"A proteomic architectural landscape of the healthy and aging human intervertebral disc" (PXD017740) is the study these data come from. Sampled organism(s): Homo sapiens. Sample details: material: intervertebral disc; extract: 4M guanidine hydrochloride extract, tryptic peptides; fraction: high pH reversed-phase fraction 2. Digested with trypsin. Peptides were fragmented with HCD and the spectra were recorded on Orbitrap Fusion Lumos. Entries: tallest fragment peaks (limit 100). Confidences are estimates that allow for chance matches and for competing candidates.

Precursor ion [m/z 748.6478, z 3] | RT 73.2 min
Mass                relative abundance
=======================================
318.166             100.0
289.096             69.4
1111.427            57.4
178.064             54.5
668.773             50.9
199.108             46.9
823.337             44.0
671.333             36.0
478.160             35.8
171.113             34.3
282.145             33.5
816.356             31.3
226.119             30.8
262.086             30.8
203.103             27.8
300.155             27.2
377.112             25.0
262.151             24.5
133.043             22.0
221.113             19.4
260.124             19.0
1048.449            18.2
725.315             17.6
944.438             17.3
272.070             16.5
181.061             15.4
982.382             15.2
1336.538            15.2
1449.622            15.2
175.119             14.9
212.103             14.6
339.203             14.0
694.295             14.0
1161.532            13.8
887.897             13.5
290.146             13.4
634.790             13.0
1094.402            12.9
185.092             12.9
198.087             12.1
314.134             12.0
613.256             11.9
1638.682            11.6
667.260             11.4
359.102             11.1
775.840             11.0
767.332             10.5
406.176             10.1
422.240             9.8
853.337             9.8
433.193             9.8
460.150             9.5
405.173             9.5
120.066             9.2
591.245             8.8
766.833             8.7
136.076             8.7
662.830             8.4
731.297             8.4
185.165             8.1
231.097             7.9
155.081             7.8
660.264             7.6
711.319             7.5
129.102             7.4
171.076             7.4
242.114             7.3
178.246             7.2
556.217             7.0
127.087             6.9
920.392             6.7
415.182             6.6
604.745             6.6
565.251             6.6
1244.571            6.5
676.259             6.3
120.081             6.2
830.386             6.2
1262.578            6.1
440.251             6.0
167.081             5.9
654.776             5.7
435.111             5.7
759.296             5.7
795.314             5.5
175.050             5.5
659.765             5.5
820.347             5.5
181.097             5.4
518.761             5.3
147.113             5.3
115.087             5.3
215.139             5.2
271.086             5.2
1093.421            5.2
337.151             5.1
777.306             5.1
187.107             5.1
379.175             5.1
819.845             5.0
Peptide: C(+57.02)QPSGHWEEPQITC(+57.02)TDPTT
Reliability: 99%
Calculated monoisotopic mass: 2242.9259 Da
Cleavages seen: 13 of 18
Protein's organism: Homo sapiens
Measured neutral mass: 2242.922 Da
Termini: one end was not made by the enzyme
Matched peaks:
ion	m/z
y1	120.066
y2	221.113
y3	318.166
y4	433.193
y7	795.314
b2	289.096
b6	667.260
b7	853.337
b8	982.382
b9	1111.427
b9^2+	556.217
b10^2+	604.745
b11	1336.538
b11^2+	668.773
b12	1449.622
b12^2+	725.315
b13^2+	775.840
y2-H2O	203.103
y3-H2O	300.155
y4-H2O	415.182
y6-H2O	676.259
y7-H2O	777.306
b2-H2O	271.086
b2-NH3	272.070
b9-H2O	1093.421
b9-NH3	1094.402
b11-H2O^2+	659.765
b11-NH3^2+	660.264
b13-H2O^2+	766.833
b13-NH3^2+	767.332
a1	133.043
int. PSG	242.114
int. TDP	314.134
int. PQI	339.203
int. C(+57.02)TD-H2O	359.102
int. C(+57.02)TD	377.112
int. PSGH	379.175
int. PQIT	440.251
int. TC(+57.02)TD	478.160
int. PSGHW	565.251
int. PSGHWE	694.295